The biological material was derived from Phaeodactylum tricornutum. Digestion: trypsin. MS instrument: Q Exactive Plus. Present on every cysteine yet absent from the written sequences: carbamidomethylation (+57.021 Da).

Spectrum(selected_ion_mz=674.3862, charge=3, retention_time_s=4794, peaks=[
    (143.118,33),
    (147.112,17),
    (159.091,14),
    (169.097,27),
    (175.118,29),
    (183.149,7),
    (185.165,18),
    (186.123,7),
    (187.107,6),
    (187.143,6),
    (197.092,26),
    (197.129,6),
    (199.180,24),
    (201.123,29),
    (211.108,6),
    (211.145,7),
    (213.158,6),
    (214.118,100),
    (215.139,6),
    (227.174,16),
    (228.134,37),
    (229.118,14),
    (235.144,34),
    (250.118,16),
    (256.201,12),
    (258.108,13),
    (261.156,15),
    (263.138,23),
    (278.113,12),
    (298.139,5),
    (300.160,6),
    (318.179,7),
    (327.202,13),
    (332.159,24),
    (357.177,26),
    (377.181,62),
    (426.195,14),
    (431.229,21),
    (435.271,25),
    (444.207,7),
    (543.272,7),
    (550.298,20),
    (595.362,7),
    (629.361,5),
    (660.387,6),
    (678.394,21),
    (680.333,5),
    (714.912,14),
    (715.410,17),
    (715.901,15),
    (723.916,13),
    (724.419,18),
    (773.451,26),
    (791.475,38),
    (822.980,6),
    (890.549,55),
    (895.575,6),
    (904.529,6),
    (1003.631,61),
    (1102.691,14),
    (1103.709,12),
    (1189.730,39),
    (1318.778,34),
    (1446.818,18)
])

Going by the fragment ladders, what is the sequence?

At charge 3+, a precursor m/z of 674.3862 gives a neutral mass of 2020.137 Da.

The y-ion series, read from the C-terminus, with a start of 19.018 (water plus a proton):
y1 175.118: +156.100 = R
y3 435.271: +260.153 = a mass that would fit F + L/I
y4 550.298: +115.027 = D
y5 678.394: +128.096 = K
y6 791.475: +113.081 = L/I
y7 890.549: +99.074 = V
y8 1003.631: +113.082 = L/I
y9 1102.691: +99.060 = V
y10 1189.730: +87.039 = S
y11 1318.778: +129.048 = E
y12 1446.818: +128.040 = Q
The whole peptide (MH+) lies 574.33 above the last y ion, matching a stretch of undetermined residues

In the b series, reading runs from the N-terminus and begins at a proton (1.007):
b2 214.118: +213.111 = a mass that would fit G + R, or N + V
b3 377.181: +163.063 = Y

b 377.181 plus y 1446.818 differs from the neutral mass plus two protons by 198.15 = a mass that would fit V + V

Together the steps give [213.111 Da]Y[198.15 Da]QESVLVLKD[260.153 Da]R, with each open stretch written as its mass. Each L may be isoleucine.

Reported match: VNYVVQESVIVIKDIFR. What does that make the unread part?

VN weighs 213.111, for the gap of 213.111.
VV weighs 198.137, for the gap of 198.15.
IF weighs 260.152, for the gap of 260.153.
Peptide mass: 2020.136 Da (calculated).

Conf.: 99%
Fragment matches:
175.118 y1+
435.271 y3+
550.298 y4+
678.394 y5+
791.475 y6+
890.549 y7+
1003.631 y8+
1102.691 y9+
1189.730 y10+
595.362 y10++
1318.778 y11+
1446.818 y12+
723.916 y12++
773.451 y13++
822.980 y14++
904.529 y15++
214.118 b2+
377.181 b3+
660.387 y5-H2O+
714.912 y12-H2O++
715.410 y12-NH3++
197.092 b2-NH3+
186.123 a2+
169.097 SV-H2O internal
185.165 VI-CO internal
187.107 SV internal
201.123 DI-CO internal
213.158 VI internal
228.134 VQ internal
229.118 DI internal
235.144 YV-CO internal
250.118 NY-CO internal
258.108 QE internal
263.138 YV internal
278.113 NY internal
327.202 VVQ internal
357.177 VQE internal
444.207 VQES internal
724.419 y12++ iso1